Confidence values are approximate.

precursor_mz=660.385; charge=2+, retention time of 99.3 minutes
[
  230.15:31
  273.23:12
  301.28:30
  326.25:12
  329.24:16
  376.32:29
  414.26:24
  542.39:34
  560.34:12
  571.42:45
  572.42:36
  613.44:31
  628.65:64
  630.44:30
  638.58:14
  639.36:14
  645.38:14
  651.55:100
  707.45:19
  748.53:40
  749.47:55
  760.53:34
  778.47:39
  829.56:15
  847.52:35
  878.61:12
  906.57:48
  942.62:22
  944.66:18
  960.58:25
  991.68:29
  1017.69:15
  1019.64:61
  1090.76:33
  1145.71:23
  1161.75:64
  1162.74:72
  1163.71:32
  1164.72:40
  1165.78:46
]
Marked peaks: y5 = 560.34 | y6 = 707.45 | y7 = 778.47 | y8 = 906.57 | y9 = 1019.64 | b1 = 301.28 | b2 = 414.26 | b3 = 542.39 | b4 = 613.44 | b5 = 760.53 | b6 = 847.52 | b7 = 960.58 | b8 = 1017.69 | b9 = 1145.71 | b6-18 = 829.56 | b7-18 = 942.62 | a1 = 273.23 | prec-18^2 = 651.55
Assignment: [TMT6plex]-ALQAFSLGQR (0.99)
Bonds covered: 9 of 9; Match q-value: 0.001; Cleavage: one end was not made by the enzyme; Stretches of unproven order: none

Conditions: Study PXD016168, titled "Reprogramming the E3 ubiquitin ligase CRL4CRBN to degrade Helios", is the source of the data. This one is from Homo sapiens. Experimental condition: run type: fraction series; strain: Jurkat; material: cells; health: T-cell acute lymphoblastic leukemia cell line; time: 4 hours; tmt channels: vehicle (DMSO) x3, ALV1 1 µM, ALV2 1 µM; fraction: 21. Protein cleavage by trypsin. Spectra from Orbitrap Fusion Lumos, fragmentation method CID. Fragments were measured at unit resolution, so match them within 0.5 m/z.